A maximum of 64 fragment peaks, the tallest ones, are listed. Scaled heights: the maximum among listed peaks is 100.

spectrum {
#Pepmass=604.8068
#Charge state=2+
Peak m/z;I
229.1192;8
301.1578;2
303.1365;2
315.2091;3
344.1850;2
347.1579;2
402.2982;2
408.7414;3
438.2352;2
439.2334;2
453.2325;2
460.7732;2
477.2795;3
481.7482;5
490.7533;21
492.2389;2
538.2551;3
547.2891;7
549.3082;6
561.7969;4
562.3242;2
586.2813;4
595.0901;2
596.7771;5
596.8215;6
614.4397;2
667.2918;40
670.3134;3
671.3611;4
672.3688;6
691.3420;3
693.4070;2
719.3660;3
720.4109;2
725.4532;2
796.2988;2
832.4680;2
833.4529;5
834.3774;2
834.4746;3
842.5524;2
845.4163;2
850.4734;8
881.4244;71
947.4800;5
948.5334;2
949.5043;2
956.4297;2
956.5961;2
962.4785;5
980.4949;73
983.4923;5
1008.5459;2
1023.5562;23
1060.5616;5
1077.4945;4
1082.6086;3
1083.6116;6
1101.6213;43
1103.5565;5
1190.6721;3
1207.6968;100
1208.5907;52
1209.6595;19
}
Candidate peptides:
1. DIVK(hib)EFEDK: 0.90
Chemical formula: C54H85N11O20
Calculated monoisotopic mass: 1207.5972 Da
Precursor mass error: +1.5 ppm
Bonds covered: 6 of 8
Precursor neutral mass: 1207.599 Da
Assignments: 229.12 b2; 481.75 y7-H2O++; 490.75 y7++; 538.26 y4; 547.29 y8++; 667.29 y5; 671.36 b5; 881.42 y6; 947.48 b7; 962.48 y7-H2O; 980.49 y7

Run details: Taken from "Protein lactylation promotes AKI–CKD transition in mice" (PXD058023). Taxon: Mus musculus. Enzyme used for proteolysis: trypsin. Mass spectrometer: timsTOF Pro. The software merged each recognised isotope cluster into one peak at charge 1.